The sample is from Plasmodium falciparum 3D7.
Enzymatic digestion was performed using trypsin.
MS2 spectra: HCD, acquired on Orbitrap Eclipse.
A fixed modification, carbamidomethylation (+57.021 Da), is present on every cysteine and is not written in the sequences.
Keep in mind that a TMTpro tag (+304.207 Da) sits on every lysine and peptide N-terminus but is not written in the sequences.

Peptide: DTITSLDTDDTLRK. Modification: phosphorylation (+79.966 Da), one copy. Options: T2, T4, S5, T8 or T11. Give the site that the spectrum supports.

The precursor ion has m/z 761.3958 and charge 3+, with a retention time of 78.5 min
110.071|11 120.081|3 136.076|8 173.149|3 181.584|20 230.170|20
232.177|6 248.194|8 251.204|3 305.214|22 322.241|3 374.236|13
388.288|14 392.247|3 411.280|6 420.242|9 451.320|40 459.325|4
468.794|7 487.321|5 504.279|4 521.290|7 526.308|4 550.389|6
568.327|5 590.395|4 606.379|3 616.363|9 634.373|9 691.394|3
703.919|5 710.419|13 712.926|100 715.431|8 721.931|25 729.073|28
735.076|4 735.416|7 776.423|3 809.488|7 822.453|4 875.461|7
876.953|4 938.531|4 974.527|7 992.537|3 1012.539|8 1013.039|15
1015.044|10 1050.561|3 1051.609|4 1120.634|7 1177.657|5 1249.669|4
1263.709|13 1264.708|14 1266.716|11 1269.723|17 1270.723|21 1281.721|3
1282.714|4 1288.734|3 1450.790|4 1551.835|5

For b5 at 822.453 and b7 at 1050.561, T8 gives a match and placement on S5 gives none. Agreement with y4++ at 411.280, y5++ at 468.794 and y6 at 1051.609 is found for T8 but not for T11. For b4 at 735.416, b5 at 822.453 and b7 at 1050.561, T8 gives a match and placement on T4 gives none. The peptide is DTITSLDT(+79.97)DDTLRK; the site is T8.

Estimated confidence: 98%
Ion assignments:
305.214: tag ion
392.247: a1
411.280: y4++
420.242: b1
451.320: y1
468.794: y5++
521.290: b2
526.308: y6++
590.395: y2-NH3
606.379: a3
616.363: b3-H2O
634.373: b3
735.416: b4
822.453: b5
1050.561: b7
1051.609: y6
1249.669: y8-H3PO4